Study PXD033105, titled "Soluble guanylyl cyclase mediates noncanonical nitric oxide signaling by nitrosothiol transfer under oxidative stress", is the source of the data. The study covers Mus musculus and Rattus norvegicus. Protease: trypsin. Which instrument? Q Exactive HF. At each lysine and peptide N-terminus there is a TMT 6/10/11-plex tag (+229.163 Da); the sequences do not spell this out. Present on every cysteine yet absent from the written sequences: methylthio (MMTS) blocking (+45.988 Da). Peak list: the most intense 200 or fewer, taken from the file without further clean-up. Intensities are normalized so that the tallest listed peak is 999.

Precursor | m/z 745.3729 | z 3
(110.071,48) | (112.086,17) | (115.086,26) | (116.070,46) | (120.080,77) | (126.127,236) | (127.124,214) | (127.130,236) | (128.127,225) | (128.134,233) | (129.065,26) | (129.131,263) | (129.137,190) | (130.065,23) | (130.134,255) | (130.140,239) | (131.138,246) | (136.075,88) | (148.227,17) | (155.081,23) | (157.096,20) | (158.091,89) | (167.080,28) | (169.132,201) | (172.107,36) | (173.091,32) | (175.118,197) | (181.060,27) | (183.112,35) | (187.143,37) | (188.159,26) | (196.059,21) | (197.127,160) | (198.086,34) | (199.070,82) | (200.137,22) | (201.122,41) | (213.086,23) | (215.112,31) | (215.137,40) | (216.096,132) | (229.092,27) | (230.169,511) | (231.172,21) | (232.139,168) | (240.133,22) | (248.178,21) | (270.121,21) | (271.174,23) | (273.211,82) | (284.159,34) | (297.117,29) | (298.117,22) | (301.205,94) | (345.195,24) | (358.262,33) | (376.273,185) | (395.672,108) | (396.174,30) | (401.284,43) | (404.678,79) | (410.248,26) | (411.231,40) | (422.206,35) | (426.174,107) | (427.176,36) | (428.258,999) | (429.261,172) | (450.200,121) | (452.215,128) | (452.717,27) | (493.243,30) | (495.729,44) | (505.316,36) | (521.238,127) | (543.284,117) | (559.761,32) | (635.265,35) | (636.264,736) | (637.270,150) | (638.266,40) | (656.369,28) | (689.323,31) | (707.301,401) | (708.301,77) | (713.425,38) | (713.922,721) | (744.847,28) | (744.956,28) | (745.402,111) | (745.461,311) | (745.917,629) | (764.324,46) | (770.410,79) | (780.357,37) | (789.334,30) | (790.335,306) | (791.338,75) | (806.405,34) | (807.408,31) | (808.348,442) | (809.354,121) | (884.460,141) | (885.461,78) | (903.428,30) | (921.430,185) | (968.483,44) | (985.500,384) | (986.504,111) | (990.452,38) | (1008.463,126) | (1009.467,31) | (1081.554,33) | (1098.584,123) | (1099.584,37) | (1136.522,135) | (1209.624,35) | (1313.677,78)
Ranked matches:
1. ACADATLSQITNNIDPVGR (firm, 99%)
Modified residues: only the fixed ones
Formula: C89[13C]4H157N26[15N]O32S2
Calculated monoisotopic mass: 2233.1034 Da
Backbone bonds with an ion: 17 of 18
Observed mass: 2233.097 Da
Annotation:
175.118,y1
232.139,y2
428.258,y4
543.284,y5
656.369,y6
770.410,y7
884.460,y8
985.500,y9
1098.584,y10
1313.677,y12
301.205,b1
450.200,b2
521.238,b3
636.264,b4
707.301,b5
808.348,b6
921.430,b7
1008.463,b8
1136.522,b9
158.091,y1-NH3
215.112,y2-NH3
410.248,y4-H2O
411.231,y4-NH3
1081.554,y10-NH3
1209.624,y11-NH3
790.335,b6-H2O
903.428,b7-H2O
990.452,b8-H2O
273.211,a1
422.206,a2
493.243,a3
780.357,a6
155.081,int. AT-H2O
157.096,int. VG
169.132,int. PV-CO
173.091,int. AT
183.112,int. LS-H2O
187.143,int. TL-CO
197.127,int. PV
198.086,int. SQ-H2O
201.122,int. LS
213.086,int. DP
215.137,int. TL
216.096,int. SQ
229.092,int. NN
112.086,R-NH3 immonium
230.169,cleaved tag
126.127,reporter
127.124,reporter
127.130,reporter
128.127,reporter
128.134,reporter
129.131,reporter
129.137,reporter
130.134,reporter
130.140,reporter
131.138,reporter
231.172,cleaved tag 13C
429.261,y4 13C
637.270,b4 13C
708.301,b5 13C
791.338,b6-H2O 13C
809.354,b6 13C
885.461,y8 13C
986.504,y9 13C
1009.467,b8 13C
1099.584,y10 13C